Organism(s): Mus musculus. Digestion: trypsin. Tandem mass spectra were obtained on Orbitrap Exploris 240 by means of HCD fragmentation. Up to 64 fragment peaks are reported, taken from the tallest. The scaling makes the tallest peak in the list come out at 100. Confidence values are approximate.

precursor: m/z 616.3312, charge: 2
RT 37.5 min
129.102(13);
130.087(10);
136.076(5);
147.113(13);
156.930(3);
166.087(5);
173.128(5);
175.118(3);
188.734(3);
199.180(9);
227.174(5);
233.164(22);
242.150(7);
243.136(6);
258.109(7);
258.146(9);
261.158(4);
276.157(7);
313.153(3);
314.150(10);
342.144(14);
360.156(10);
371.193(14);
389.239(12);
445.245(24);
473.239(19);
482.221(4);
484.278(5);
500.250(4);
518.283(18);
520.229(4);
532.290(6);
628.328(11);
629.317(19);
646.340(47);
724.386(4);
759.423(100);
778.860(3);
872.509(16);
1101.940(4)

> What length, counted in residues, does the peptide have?
The peptide has 10 residues.

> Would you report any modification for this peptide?
Affirmative: cyclisation to pyroglutamate on the N-terminus.

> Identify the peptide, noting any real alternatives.
(-17.03)-QTFIIQELEK
Probability correct: 99%

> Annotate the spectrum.
147.113 = y1, 276.157 = y2, 389.239 = y3, 518.283 = y4, 646.340 = y5, 759.423 = y6, 872.509 = y7, 360.156 = b3, 473.239 = b4, 129.102 = y1-H2O, 130.087 = y1-NH3, 258.146 = y2-H2O, 628.328 = y5-H2O, 629.317 = y5-NH3, 342.144 = b3-H2O, 445.245 = a4, 199.180 = int II-CO, 227.174 = int II, 233.164 = int FI-CO, 242.150 = int IQ, 243.136 = int EL, 258.109 = int QE, 261.158 = int FI, 371.193 = int IQE, 484.278 = int IIQE

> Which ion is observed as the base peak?
The peak at m/z 759.423 is the ion y6, which here means the last 6 residues (IQELEK), charge 1+.